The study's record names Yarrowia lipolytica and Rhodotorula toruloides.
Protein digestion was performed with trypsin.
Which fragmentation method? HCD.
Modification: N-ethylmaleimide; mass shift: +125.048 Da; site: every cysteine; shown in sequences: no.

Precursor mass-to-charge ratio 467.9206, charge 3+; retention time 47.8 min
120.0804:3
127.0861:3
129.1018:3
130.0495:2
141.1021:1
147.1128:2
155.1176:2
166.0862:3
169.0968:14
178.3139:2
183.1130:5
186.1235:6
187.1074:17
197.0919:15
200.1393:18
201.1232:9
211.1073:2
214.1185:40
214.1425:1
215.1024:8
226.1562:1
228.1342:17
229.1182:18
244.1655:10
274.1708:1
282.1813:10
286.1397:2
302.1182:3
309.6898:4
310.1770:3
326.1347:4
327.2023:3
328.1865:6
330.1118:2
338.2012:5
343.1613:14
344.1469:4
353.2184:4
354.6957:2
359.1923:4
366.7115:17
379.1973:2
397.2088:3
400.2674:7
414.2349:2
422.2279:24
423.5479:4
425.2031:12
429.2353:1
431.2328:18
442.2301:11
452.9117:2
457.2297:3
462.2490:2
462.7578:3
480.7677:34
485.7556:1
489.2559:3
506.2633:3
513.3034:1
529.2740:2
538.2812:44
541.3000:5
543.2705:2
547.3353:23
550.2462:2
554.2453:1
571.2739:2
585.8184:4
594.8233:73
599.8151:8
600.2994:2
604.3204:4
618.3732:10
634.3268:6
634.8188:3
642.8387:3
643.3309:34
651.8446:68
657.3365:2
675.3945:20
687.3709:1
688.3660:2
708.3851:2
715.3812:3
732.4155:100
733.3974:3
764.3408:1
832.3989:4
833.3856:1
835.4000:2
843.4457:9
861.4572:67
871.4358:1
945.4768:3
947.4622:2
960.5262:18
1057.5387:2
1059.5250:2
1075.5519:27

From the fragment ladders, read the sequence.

From precursor m/z 467.9206 and charge 3+, the neutral mass comes to 1400.740 Da.

We read the y series from the C-terminus, starting from water plus a proton (19.018):
y1 147.1128: +128.0950 = K
y2 244.1655: +97.0527 = P
y3 400.2674: +156.1019 = R
y4 547.3353: +147.0679 = F
y5 618.3732: +71.0379 = A
y6 675.3945: +57.0213 = G
y7 732.4155: +57.0210 = G
y8 861.4572: +129.0417 = E
y9 960.5262: +99.0690 = V
y10 1075.5519: +115.0257 = D
Step from the final y ion to the whole peptide (MH+): 326.20 = a gap, not read here

b series, read from the N-terminus, starting from a proton (1.007):
b2 214.1185: +213.1112 = possibly G + R, or N + V (order not shown)
b3 327.2023: +113.0838 = L/I
b4 442.2301: +115.0278 = D
b5 541.3000: +99.0699 = V

These singly charged ions give only part of the sequence: {213.1112}LDVEGGAFRPK. Mass does not tell L from I, so L stands for either.

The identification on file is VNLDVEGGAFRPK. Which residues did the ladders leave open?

- VN: calculated 213.111, observed 213.1112
Its calculated mass is 1400.741 Da, and the precursor gives 1400.740.

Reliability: 99%
Fragment matches: y1+ (147.1128), y2+ (244.1655), y3+ (400.2674), y4+ (547.3353), y4++ (274.1708), y5+ (618.3732), y5++ (309.6898), y6+ (675.3945), y6++ (338.2012), y7+ (732.4155), y7++ (366.7115), y8+ (861.4572), y8++ (431.2328), y9+ (960.5262), y9++ (480.7677), y10+ (1075.5519), y10++ (538.2812), y10+++ (359.1923), y11++ (594.8233), y12++ (651.8446), b2+ (214.1185), b3+ (327.2023), b4+ (442.2301), b5+ (541.3000), y1-H2O+ (129.1018), y2-H2O+ (226.1562), y8-H2O+ (843.4457), y8-H2O++ (422.2279), y10-H2O+ (1057.5387), y10-H2O++ (529.2740), y11-H2O++ (585.8184), y12-H2O++ (642.8387), y12-NH3++ (643.3309), b2-NH3+ (197.0919), b3-NH3+ (310.1770), b4-NH3+ (425.2031), a2+ (186.1235), a4+ (414.2349), a5+ (513.3034), prec-NH3+++ (462.2490), int DV-CO (187.1074), int NL-CO (200.1393), int LD-CO (201.1232), int DV (215.1024), int NL (228.1342), int LD (229.1182), int VEG (286.1397), int DVE-H2O (326.1347), int LDV (328.1865), int NLD (343.1613), int DVE (344.1469), int LDVE (457.2297), imm F (120.0804)